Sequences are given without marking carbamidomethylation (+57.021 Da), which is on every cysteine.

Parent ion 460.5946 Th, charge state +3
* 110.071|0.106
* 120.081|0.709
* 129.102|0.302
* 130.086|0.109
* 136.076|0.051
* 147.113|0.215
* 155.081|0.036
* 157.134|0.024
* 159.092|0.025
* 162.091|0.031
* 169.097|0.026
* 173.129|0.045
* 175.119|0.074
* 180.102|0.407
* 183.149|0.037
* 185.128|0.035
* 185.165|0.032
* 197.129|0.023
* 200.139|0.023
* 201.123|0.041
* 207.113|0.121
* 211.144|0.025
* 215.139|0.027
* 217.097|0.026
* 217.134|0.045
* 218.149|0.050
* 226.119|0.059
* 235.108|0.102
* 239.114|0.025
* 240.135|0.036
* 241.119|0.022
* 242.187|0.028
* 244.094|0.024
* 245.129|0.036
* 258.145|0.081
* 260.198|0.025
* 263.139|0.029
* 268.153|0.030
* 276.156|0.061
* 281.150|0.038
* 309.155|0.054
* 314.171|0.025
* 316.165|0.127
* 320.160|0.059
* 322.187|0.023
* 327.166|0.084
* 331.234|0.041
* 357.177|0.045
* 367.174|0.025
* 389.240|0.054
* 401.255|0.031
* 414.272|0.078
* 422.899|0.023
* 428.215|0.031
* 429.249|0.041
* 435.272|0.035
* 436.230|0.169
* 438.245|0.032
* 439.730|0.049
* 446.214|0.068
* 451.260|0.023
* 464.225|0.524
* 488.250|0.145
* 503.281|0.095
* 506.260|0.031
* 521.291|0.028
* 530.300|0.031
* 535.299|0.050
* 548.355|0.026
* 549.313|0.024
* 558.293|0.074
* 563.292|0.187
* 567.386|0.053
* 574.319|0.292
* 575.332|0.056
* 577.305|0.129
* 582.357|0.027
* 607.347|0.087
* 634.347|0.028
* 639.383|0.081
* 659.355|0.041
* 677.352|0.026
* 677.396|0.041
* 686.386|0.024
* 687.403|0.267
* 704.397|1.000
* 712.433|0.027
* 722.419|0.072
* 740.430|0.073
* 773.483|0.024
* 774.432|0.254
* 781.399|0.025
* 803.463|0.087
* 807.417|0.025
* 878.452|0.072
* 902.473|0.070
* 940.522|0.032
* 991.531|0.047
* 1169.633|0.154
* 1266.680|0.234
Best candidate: IPGATHVPFALEK
Chance of being right: 99%
PTMs: none
Mass error: +0.8 ppm
Backbone bonds with an ion: 10 of 12
Precursor neutral mass: 1378.762 Da
Residues the ladder does not order: G3-A4, F9-A10
What each peak is:
  147.113 y1
  276.156 y2
  389.240 y3
  607.347 y5
  704.397 y6
  803.463 y7
  940.522 y8
  521.291 y9^2+
  1169.633 y11
  1266.680 y12
  422.899 y12^3+
  211.144 b2
  577.305 b6
  991.531 b10
  129.102 y1-H2O
  130.086 y1-NH3
  258.145 y2-H2O
  686.386 y6-H2O
  902.473 b9-H2O
  183.149 a2
  549.313 a6
  226.119 internal PGA
  314.171 internal ALE
  316.165 internal PFA
  327.166 internal PGAT
  367.174 internal GATH
  429.249 internal PFAL
  464.225 internal PGATH
  558.293 internal PFALE
  563.292 internal PGATHV
  110.071 immonium H
  120.081 immonium F

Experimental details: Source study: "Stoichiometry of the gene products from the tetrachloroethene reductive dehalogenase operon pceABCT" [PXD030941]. Proteins were proteolysed with trypsin. Note that the instrument was Orbitrap Exploris 480.